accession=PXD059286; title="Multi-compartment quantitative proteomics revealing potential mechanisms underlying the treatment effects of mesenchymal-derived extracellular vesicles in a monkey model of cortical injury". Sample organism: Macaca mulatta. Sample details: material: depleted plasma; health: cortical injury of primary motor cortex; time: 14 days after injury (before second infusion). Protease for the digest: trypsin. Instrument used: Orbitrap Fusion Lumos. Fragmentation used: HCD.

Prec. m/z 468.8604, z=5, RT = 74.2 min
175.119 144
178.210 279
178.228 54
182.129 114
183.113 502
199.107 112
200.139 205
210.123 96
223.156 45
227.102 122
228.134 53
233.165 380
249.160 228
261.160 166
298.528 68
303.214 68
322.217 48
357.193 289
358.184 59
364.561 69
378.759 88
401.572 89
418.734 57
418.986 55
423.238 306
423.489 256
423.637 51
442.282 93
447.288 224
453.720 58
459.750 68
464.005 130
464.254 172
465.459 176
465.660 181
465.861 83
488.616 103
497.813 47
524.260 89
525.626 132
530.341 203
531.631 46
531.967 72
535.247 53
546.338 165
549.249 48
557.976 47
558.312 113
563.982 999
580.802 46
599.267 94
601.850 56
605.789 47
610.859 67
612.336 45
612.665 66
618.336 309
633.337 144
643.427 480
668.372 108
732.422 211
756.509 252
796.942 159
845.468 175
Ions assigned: 175.119 -> y1 +R | 303.214 -> y2 +K | 530.341 -> y4 +NI | 643.427 -> y5 +L | 322.217 -> y5++ | 756.509 -> y6 +I | 378.759 -> y6++ | 447.288 -> y7++ +H | 298.528 -> y7+++ | 497.813 -> y8++ +T | 546.338 -> y9++ +P | 364.561 -> y9+++ | 610.859 -> y10++ +E | 668.372 -> y11++ +D | 732.422 -> y12++ +K | 488.616 -> y12+++ | 796.942 -> y13++ +E | 531.631 -> y13+++ | 845.468 -> y14++ +P | 563.982 -> y14+++ | 618.336 -> y15+++ +Y | 228.134 -> b2 +QV | 601.850 -> y10-H2O++ | 210.123 -> b2-H2O | 357.193 -> b3-H2O | 633.337 -> b5-H2O | 200.139 -> a2 | 465.459 -> precursor-NH3^5 | 199.107 -> PT internal | 227.102 -> PE internal | 233.165 -> FL-CO internal | 261.160 -> FL internal | 599.267 -> PEKDE internal | 465.660 -> precursor-NH3^5 isotope | 465.861 -> precursor-NH3^5 2nd isotope | 531.967 -> y13+++ isotope
Interpretation: QVFLYPEKDEPTHILNIKR
Assignment confidence: confident
Mods: none | Theoretical neutral mass: 2339.2638 Da | Mass error: +0.8 ppm | Share of listed intensity explained: 65% | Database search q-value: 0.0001